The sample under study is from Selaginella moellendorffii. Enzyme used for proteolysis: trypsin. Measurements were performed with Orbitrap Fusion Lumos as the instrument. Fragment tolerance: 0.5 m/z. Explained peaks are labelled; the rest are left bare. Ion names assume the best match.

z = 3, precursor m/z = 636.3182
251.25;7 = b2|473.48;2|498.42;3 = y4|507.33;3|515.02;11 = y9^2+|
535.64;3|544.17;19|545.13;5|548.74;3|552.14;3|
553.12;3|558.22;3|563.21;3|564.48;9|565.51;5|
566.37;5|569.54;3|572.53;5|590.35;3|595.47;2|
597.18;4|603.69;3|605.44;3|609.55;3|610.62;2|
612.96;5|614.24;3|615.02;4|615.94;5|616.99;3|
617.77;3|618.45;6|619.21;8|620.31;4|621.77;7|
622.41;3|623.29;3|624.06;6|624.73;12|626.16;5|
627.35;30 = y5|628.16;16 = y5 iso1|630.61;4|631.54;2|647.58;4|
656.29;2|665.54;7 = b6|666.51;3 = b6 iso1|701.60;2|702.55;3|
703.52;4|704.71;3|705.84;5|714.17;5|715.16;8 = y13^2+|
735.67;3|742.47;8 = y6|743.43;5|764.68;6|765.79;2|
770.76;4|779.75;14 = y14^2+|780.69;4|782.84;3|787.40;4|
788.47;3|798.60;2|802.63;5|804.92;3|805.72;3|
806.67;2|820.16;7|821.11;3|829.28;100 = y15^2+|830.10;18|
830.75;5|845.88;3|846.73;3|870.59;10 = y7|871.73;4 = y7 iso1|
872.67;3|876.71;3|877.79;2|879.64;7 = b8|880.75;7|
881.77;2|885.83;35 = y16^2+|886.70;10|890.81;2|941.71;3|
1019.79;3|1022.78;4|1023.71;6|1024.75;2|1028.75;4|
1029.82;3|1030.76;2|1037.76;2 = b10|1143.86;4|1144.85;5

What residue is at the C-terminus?
Lysine, written K.

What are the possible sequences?
HLVESVVDSAKDEYTSK 99%

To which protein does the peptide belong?
Uncharacterized protein (SELMODRAFT_271490, D8SDK0), residues 140 to 156.

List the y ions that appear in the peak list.
y4, y5, y6, y7, y9, y13, y14, y15 and y16.

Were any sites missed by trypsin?
n = 1; after K11.